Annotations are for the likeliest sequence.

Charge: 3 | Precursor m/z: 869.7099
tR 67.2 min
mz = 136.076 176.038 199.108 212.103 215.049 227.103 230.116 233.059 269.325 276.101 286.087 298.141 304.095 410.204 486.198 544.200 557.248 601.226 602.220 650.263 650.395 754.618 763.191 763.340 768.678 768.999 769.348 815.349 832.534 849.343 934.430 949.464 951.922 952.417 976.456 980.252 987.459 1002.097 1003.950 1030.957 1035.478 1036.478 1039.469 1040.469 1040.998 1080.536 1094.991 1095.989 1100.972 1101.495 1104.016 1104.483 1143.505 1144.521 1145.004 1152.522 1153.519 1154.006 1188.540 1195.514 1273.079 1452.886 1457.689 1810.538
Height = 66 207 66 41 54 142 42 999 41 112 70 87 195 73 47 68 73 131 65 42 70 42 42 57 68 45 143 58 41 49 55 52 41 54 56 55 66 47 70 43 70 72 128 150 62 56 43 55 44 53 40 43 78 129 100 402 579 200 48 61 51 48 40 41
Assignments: imm Y at 136.076, b1 at 176.038, int PE-CO at 199.108, b2-H2O at 215.049, int PE at 227.103, b2 at 233.059, a3 at 276.101, b3-H2O at 286.087, int APE at 298.141, b3 at 304.095, int PEAGM at 486.198, y5 at 544.200, b6 at 601.226, y21+++ at 768.678, y8 at 815.349, y9 at 952.417, b18++ at 1003.950, y19-NH3++ at 1030.957, y19++ at 1039.469, y20-H2O++ at 1094.991, b20++ at 1100.972, y21-H2O++ at 1143.505, y21++ at 1152.522, y11 at 1195.514
Proposed peptide: [Formyl]-M[Oxidation]GAPEAGMAEYLFDKHTLGHGDES 40%
Observed mass: 2606.108 Da

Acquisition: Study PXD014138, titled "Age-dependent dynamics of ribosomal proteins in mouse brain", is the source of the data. Sample species: Mus musculus. Experimental condition: strain: CD-1 IGS. Enzyme: trypsin. Acquired on Orbitrap Fusion.